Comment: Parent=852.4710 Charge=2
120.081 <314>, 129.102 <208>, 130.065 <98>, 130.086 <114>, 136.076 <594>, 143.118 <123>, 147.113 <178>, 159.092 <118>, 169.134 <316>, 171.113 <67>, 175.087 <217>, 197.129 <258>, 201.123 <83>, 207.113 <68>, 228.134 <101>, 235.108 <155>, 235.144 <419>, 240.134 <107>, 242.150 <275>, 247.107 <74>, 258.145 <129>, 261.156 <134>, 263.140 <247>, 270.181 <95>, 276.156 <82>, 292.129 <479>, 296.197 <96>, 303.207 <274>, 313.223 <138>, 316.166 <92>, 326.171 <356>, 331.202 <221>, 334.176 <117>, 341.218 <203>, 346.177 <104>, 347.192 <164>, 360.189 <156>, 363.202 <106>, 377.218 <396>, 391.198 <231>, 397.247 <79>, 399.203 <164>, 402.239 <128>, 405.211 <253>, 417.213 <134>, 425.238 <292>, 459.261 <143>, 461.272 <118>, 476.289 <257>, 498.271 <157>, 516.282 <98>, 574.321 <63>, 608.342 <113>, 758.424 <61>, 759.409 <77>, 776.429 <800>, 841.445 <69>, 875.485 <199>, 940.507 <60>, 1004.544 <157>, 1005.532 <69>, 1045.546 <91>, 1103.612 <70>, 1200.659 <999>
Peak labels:
y1 147.11
y2 261.16
y4 461.27
y5 608.34
y7 776.43
y9 1004.54
y10 1103.61
y11 1200.66
b2 263.14
b3 334.18
b4 391.20
y1-H2O 129.10
y1-NH3 130.09
y7-H2O 758.42
y7-NH3 759.41
b3-H2O 316.17
a2 235.14
a4 363.20
GL-CO internal 143.12
PV-CO internal 169.13
GL internal 171.11
PV internal 197.13
TV internal 201.12
YA-CO internal 207.11
YA internal 235.11
AGL internal 242.15
YAG internal 292.13
PVE internal 326.17
YAGL internal 405.21
PAFT internal 417.21
PVEV internal 425.24
PAFTV internal 516.28
imm F 120.08
imm Y 136.08
Peptide: VYAGLPVEVPAFTVNK
Estimated probability: 99%
Elemental formula: C81H126N18O22 | Monoisotopic mass: 1702.9294 Da | Share of listed intensity explained: 66% | Backbone bonds with an ion: 11 of 15 | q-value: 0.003 | Precursor neutral mass: 1702.927 Da | Cleavage: one end was not made by the enzyme | Order taken from the database: V1-Y2, E8-V9, P10-A11, T13-V14

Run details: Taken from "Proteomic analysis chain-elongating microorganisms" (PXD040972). Experimental condition: organism: Clostridium kluyveri-dominated enrichment culture; material: cell pellet; medium: mineral medium. For digestion, trypsin was used. Instrument used: Q Exactive. Fragmentation used: HCD.